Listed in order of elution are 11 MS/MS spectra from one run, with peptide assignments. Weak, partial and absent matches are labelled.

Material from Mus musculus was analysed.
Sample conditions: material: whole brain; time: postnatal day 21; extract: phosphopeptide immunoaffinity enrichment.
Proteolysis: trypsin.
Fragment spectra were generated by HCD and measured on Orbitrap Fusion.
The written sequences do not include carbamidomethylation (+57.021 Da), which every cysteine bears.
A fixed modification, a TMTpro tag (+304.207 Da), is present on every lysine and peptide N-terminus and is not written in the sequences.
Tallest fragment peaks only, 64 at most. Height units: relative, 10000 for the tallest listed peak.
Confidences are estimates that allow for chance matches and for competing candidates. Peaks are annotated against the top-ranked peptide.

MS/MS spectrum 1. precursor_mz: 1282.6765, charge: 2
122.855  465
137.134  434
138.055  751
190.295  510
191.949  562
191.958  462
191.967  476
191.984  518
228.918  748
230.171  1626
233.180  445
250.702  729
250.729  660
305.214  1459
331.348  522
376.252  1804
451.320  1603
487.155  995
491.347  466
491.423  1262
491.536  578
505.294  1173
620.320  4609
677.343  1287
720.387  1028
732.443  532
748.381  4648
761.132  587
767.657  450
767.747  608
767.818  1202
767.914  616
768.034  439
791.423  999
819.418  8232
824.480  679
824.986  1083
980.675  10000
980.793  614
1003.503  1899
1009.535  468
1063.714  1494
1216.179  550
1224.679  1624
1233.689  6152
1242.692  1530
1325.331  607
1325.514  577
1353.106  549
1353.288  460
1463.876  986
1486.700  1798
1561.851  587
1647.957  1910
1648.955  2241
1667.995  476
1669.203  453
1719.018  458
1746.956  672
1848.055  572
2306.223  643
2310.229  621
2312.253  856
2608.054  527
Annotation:
451.32	y1
980.68	y3
1561.85	y8
376.25	b1
505.29	b2
620.32	b3
677.34	b4
748.38	b5
819.42	b6
1003.50	b8
1063.71	y4-H3PO4
1463.88	y8-H3PO4
732.44	y8-H3PO4++
1647.96	y10-H3PO4
824.48	y10-H3PO4++
1486.70	b13-H3PO4
720.39	a5
791.42	a6
1233.69	prec-H3PO4++
305.21	cleaved tag
824.99	y10-H3PO4++ M+1
1648.96	y10-H3PO4 M+1
Leading candidate: AEDGAAPSPSSET(ph)PKK
Match confidence: 0.95
Runners-up: none in contention

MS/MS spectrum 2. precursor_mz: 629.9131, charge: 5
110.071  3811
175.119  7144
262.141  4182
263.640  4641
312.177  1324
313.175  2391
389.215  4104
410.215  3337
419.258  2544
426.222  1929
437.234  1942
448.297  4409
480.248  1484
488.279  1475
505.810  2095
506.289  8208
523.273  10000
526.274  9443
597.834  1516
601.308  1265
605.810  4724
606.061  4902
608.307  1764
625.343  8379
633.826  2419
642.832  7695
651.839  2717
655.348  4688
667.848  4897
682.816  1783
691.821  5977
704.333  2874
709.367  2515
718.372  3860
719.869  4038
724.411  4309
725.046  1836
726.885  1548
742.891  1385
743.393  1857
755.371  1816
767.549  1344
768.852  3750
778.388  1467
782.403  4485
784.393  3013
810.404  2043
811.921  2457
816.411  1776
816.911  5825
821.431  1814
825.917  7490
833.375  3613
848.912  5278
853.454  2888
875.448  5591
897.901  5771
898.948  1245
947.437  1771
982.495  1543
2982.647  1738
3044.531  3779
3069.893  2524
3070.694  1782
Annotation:
175.12	y1
312.18	y2
426.22	y3
523.27	y4
262.14	y4++
778.39	y7
875.45	y8
691.82	y12++
419.26	b1
506.29	b2
821.43	b5
667.85	b9++
718.37	b10++
782.40	b11++
825.92	b12++
642.83	y12-H3PO4++
682.82	y12-H2O++
742.89	y14-H3PO4++
488.28	b2-H2O
709.37	b10-H2O++
816.91	b12-H2O++
110.07	H immonium
743.39	y14-H3PO4++ M+1
Leading candidate: NSLSDDRLETQSLPSRS(ph)PPGTPNHR
Match confidence: 0.90
Runners-up: NSLSDDRLETQSLPS(ph)RSPPGTPNHR (confidence 0.05)

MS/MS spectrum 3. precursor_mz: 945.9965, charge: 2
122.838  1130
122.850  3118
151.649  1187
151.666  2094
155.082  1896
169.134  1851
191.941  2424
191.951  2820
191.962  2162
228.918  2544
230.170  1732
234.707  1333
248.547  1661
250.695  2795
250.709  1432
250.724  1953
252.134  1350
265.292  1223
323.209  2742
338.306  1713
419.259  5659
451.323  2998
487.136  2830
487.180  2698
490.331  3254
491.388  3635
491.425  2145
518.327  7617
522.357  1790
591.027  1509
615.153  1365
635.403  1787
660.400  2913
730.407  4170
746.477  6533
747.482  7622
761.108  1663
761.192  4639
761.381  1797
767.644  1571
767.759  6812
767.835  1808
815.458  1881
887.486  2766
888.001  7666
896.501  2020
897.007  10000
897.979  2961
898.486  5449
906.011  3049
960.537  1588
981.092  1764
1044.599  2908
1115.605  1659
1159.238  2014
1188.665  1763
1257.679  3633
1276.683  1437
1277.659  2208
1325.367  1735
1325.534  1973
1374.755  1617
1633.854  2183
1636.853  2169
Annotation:
451.32	y1
522.36	y2
419.26	b1
518.33	b2
815.46	b5
1115.61	b9
1374.76	y12-H3PO4
490.33	a2
897.01	prec-H3PO4++
Leading candidate: NVPAEGSGVSS(ph)AK
Match confidence: 0.70
Runners-up: NVPAEGSGVS(ph)SAK (confidence 0.25)

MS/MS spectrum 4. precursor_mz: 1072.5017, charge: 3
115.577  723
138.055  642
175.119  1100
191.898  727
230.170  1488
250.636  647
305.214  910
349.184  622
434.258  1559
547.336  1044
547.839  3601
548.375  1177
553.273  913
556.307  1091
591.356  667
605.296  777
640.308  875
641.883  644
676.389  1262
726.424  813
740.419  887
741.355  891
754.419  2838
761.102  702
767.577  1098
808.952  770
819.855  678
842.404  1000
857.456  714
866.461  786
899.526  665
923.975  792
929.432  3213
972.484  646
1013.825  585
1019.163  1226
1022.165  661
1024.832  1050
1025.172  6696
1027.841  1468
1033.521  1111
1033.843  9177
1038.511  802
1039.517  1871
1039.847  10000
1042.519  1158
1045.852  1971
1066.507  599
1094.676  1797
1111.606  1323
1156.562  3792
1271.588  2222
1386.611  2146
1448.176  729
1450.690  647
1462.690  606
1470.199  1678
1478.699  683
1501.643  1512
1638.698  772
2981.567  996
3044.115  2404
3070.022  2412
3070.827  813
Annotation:
175.12	y1
349.18	y3
553.27	y5
640.31	y6
741.36	y7
842.40	y8
929.43	y9
1042.52	y10
1156.56	y11
1271.59	y12
1386.61	y13
1501.64	y14
1638.70	y15
819.86	y15++
434.26	b1
547.34	b2
1094.68	b4
547.84	b4++
591.36	b5++
641.88	b6++
676.39	b7-H3PO4++
740.42	b8-H3PO4++
808.95	b9-H3PO4++
866.46	b10-H3PO4++
923.98	b11-H3PO4++
1038.51	b13-H3PO4++
1039.85	prec-H3PO4+++
1066.51	prec-H2O+++
305.21	cleaved tag
Leading candidate: EIKDSTS(ph)QHDDDNISTTSGFSSR
Match confidence: 0.90
Runners-up: EIKDST(ph)SQHDDDNISTTSGFSSR (confidence 0.05)

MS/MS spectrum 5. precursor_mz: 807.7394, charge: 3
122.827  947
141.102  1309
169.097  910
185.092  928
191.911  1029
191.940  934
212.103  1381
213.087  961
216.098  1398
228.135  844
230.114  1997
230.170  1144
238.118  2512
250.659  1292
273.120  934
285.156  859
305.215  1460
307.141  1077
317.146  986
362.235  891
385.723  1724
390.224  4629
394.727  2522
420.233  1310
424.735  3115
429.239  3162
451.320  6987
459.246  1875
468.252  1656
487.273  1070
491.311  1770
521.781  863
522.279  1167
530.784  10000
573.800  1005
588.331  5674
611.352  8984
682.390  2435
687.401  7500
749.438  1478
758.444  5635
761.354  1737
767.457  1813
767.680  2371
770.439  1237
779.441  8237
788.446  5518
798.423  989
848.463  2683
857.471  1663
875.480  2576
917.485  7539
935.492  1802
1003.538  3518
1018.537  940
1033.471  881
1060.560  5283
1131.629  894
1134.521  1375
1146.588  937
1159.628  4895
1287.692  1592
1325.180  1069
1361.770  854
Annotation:
451.32	y1
611.35	y2
682.39	y3
779.44	y4
390.22	y4++
1033.47	y6
1134.52	y7
362.24	b1
588.33	b3
687.40	b4
788.45	b5
875.48	b6
1003.54	b7
1060.56	b8
1159.63	b9
1287.69	b10
848.46	y5-H3PO4
424.74	y5-H3PO4++
935.49	y6-H3PO4
468.25	y6-H3PO4++
770.44	b5-H2O
857.47	b6-H2O
1131.63	a9
141.10	internal PA-CO
169.10	internal PA
212.10	internal QT-H2O
216.10	internal SQ
228.14	internal VQ
230.11	internal QT
273.12	internal SQG
285.16	internal QGV
317.15	internal TSQ
305.22	cleaved tag
Leading candidate: GPEVTSQGVQTSS(ph)PACK
Match confidence: 0.98
Runners-up: none in contention

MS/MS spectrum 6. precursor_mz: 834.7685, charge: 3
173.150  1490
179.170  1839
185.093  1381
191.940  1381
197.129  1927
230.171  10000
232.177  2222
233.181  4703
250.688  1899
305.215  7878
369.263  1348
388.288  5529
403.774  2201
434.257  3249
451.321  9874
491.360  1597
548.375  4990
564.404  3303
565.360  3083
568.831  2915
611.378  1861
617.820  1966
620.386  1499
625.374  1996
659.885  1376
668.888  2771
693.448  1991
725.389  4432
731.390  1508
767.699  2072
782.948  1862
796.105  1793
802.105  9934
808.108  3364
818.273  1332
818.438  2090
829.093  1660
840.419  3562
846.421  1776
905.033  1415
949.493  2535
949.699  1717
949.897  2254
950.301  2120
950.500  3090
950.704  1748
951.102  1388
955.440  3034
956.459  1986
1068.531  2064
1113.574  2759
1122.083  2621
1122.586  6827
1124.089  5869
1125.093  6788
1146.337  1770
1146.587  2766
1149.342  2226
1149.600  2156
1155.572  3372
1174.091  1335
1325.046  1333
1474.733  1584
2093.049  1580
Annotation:
451.32	y1
565.36	y2
725.39	y3
840.42	y4
955.44	y5
1068.53	y6
1155.57	y7
369.26	b1++
617.82	b5++
403.77	b2-H3PO4++
568.83	b5-H3PO4++
625.37	b6-H3PO4++
668.89	b7-H3PO4++
782.95	b9-H3PO4++
802.11	prec-H3PO4+++
829.09	prec-NH3+++
305.22	cleaved tag
Leading candidate: KS(ph)SENLSLDDCNK
Match confidence: 0.85
Runners-up: KSS(ph)ENLSLDDCNK (confidence 0.10)

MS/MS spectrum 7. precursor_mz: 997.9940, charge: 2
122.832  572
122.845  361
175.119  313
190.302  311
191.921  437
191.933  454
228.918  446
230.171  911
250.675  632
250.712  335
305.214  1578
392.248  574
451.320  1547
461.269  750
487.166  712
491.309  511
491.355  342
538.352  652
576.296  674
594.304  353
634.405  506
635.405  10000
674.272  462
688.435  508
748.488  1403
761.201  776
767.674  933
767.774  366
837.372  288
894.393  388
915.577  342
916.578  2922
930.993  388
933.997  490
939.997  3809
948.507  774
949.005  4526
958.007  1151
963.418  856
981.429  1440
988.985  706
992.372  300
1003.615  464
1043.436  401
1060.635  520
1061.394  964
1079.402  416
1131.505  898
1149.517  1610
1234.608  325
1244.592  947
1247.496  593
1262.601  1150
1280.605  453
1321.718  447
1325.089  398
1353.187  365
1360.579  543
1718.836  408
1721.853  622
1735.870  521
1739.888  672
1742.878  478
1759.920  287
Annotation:
451.32	y1
538.35	y2
635.41	y3
748.49	y4
916.58	y6
1003.62	y7
1060.64	y8
1321.72	y10
392.25	b1
674.27	b3
992.37	b6
1079.40	b7
1247.50	b9
1360.58	b10
461.27	b2-H3PO4
576.30	b3-H3PO4
837.37	b5-H3PO4
894.39	b6-H3PO4
981.43	b7-H3PO4
1061.39	b7-H2O
1149.52	b9-H3PO4
1262.60	b10-H3PO4
949.01	prec-H3PO4++
988.99	prec-H2O++
305.21	cleaved tag
Leading candidate: SS(ph)DTCGSPALPSK
Match confidence: 0.95
Runners-up: none in contention

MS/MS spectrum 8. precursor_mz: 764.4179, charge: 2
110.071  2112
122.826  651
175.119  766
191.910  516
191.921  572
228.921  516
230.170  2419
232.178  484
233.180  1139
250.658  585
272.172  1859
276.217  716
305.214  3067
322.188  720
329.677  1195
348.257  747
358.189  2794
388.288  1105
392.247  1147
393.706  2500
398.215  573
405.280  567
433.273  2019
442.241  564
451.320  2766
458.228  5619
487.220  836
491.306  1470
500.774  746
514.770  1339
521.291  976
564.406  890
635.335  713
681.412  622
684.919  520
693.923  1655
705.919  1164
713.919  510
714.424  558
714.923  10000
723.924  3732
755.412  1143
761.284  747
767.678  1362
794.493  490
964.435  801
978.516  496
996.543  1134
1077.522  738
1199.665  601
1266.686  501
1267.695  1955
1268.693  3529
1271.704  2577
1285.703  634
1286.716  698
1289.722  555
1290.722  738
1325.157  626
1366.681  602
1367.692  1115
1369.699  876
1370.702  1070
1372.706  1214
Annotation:
451.32	y1
564.41	y2
794.49	y4
392.25	b1
964.44	b5
1077.52	b6
755.41	prec-H2O++
305.21	cleaved tag
Leading candidate: SVY(ph)TEIK
Match confidence: 0.90
Runners-up: none in contention

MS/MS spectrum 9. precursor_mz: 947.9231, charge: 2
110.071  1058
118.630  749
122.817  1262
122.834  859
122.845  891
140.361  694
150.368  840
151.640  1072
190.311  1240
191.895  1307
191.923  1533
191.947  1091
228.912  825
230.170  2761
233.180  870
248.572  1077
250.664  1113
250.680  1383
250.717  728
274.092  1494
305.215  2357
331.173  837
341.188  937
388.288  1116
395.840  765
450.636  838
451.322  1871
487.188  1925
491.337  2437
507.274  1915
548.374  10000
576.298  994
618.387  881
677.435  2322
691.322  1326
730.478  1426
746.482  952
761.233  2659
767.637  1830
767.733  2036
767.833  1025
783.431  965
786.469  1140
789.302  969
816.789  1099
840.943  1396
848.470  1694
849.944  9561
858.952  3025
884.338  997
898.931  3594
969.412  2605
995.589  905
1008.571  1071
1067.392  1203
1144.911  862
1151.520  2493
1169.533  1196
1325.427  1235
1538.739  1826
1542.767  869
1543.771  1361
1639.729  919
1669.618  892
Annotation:
451.32	y1
548.37	y2
507.27	b2
789.30	b4
1067.39	b6
730.48	y4-H3PO4
1008.57	y6-H3PO4
576.30	b3-H3PO4
691.32	b4-H3PO4
969.41	b6-H3PO4
898.93	prec-H3PO4++
305.22	cleaved tag
Leading candidate: SDS(ph)DYDLS(ph)PK
Match confidence: 0.98
Runners-up: none in contention

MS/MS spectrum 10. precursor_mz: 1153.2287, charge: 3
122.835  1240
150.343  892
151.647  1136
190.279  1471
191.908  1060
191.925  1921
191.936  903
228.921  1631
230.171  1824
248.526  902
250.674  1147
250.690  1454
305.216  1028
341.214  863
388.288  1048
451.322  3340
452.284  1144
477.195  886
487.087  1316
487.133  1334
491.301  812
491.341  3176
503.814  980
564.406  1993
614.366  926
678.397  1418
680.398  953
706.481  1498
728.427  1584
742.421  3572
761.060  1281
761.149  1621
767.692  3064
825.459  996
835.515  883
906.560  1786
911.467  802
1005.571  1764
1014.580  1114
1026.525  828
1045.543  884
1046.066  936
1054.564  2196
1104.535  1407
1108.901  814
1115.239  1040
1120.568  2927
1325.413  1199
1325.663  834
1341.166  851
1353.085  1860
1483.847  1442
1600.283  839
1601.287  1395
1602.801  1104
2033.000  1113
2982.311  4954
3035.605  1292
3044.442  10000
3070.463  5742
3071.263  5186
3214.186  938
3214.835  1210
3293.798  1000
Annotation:
451.32	y1
564.41	y2
706.48	y4
906.56	y6
452.28	b1
680.40	b3
614.37	b5++
678.40	b6++
1483.85	b7
742.42	b7++
825.46	b9-H3PO4++
1120.57	prec-H3PO4+++
305.22	cleaved tag
Leading candidate: FIDKDQQPS(ph)GSEGEDDDAEAALK
Match confidence: 0.90
Runners-up: FIDKDQQPSGS(ph)EGEDDDAEAALK (confidence 0.10)

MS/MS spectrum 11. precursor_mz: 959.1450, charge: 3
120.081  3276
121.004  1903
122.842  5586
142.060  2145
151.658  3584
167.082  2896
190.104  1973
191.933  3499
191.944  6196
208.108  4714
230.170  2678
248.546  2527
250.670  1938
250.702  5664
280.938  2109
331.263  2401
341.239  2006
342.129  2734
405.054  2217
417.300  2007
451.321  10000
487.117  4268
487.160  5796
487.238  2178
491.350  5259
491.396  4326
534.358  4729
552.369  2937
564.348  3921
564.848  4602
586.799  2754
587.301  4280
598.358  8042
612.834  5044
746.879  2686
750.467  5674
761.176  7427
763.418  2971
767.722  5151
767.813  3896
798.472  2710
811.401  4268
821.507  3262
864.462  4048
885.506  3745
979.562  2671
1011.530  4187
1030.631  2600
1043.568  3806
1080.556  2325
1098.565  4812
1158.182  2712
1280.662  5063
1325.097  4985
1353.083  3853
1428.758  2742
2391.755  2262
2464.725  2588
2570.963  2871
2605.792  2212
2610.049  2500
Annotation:
451.32	y1
598.36	y2
798.47	y4
885.51	y5
1043.57	y7
763.42	b4
864.46	b5
1011.53	b6
1098.57	b7
534.36	y2-CH4SO
821.51	y5-CH4SO
1080.56	b7-H2O
1280.66	b9-H3PO4
342.13	internal PDE
120.08	F immonium
Leading candidate: ESELTFSLS(ph)PDELGTSSIM(ox)K
Match confidence: 0.98
Runners-up: none in contention